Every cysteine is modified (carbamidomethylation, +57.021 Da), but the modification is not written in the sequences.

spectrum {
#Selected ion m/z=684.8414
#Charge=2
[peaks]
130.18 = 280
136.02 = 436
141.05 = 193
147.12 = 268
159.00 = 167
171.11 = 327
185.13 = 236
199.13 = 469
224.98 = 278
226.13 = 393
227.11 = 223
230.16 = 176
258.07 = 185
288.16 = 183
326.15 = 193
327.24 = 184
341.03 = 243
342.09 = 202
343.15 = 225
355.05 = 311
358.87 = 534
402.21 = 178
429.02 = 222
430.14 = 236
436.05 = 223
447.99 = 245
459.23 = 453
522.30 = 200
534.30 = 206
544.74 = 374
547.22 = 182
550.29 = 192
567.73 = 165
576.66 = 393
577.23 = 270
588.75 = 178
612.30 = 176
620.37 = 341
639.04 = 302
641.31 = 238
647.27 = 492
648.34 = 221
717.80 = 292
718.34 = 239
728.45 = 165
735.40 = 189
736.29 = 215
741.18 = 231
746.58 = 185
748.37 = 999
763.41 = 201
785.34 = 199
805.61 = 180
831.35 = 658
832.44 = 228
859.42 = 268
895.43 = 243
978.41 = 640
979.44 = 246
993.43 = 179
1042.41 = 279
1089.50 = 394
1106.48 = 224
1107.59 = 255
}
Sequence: VVQFM(ox)TGMGNIR
Estimated confidence: very high, 99%
Other possibilities: -
Molecular formula: C58H97N17O17S2 | Mass error: -0.5 ppm | Explained intensity: 21% | Cleavages seen: 8 of 11 | Protein: Asparagine--tRNA ligase (asnS, Q112U9) | Residues: 438-449 | Taxon: Trichodesmium erythraeum | Observed mass: 1367.668 Da | Order not shown by the fragments: G7-M8, I11-R12
Fragment ions: 171.11: a2, 199.13: b2, 288.16: y2, 402.21: y3, 459.23: y4, 647.27: y6, 648.34: y6 isotope, 748.37: y7, 895.43: y8, 1042.41: y9

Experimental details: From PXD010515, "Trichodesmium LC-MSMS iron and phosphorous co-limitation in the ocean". Sampled organism(s): Trichodesmium erythraeum IMS101. Proteins were digested with trypsin. Instrument = Orbitrap Fusion. Fragments were measured at unit resolution, so match them within 0.5 m/z.